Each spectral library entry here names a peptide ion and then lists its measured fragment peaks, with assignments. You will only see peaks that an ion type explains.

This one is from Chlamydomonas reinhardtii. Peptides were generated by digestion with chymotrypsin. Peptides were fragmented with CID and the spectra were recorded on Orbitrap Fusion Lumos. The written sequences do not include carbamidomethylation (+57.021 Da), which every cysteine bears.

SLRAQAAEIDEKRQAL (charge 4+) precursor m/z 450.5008
• 173.128 117 (a2)
• 201.123 45 (b2)
• 269.658 35 (b5-H2O^2)
• 270.149 37 (b5-NH3^2)
• 278.664 90 (b5^2)
• 305.176 39 (b6-H2O^2)
• 305.668 48 (b6-NH3^2)
• 308.200 38 (y5^2)
• 314.182 83 (b6^2)
• 340.695 39 (b7-H2O^2)
• 341.187 53 (b7-NH3^2)
• 349.700 93 (b7^2)
• 363.716 40 (y6-H2O^2)
• 372.721 333 (y6^2)
• 391.547 83 (y10^3)
• 405.216 22 (b8-H2O^2)
• 405.713 22 (b8-NH3^2)
• 414.222 58 (b8^2)
• 428.261 28 (b4)
• 430.234 53 (y7^2)
• 486.777 173 (y8^2)
• 528.280 174 (b10^2)
• 533.625 1000 (y14^3)
• 539.297 29 (b5-NH3)
• 542.300 38 (internal-EKRQ)
• 551.298 565 (y9^2)
• 556.321 76 (b5)
• 571.319 72 (y15^3)
• 586.817 388 (y10^2)
• 610.329 26 (b6-NH3)
• 622.335 455 (y11^2)
• 627.360 72 (b6)
• 677.850 24 (y12-NH3^2)
• 698.395 25 (b7)
• 827.435 27 (b8)
Assignment confidence: 0.99